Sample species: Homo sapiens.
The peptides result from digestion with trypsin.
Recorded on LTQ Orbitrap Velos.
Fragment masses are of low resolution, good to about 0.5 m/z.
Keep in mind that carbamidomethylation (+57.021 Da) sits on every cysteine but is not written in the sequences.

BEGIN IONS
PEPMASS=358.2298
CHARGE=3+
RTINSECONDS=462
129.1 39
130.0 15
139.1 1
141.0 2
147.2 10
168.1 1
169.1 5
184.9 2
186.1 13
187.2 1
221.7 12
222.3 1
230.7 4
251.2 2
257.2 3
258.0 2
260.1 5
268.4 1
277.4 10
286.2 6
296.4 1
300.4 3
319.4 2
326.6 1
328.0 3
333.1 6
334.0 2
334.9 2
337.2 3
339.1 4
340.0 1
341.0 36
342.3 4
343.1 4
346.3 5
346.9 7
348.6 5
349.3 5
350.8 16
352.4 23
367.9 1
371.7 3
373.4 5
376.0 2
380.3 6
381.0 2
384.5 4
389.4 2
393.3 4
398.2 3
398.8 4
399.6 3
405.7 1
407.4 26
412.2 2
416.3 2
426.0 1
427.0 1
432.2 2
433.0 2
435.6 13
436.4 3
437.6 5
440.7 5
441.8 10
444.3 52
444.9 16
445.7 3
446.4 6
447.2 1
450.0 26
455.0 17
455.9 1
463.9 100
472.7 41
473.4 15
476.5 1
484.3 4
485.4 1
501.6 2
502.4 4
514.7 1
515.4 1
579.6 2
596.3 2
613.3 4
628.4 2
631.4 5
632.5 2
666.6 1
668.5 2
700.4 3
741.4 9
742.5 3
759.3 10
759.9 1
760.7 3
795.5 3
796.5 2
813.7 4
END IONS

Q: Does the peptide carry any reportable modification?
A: Modifications to report: none.

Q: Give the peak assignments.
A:
147.2	y1
260.1	y2
502.4	y4
631.4	y5
759.3	y6
380.3	y6^2
444.3	y7^2
186.1	b2
221.7	b4^2
700.4	b6
350.8	b6^2
407.4	b7^2
463.9	b8^2
129.1	y1-18
741.4	y6-18
277.4	b5-18^2
455.0	b8-18^2
435.6	y7-18^2 or y7-17^2
352.4	parent-18^3
632.5	y5 iso1
742.5	y6-18 iso1

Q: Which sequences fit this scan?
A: GKKKEELLK
Estimated probability: 99%

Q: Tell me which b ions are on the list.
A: b2, b4, b6, b7 and b8.

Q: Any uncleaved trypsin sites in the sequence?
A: Missed sites: 3, after K2, K3 and K4.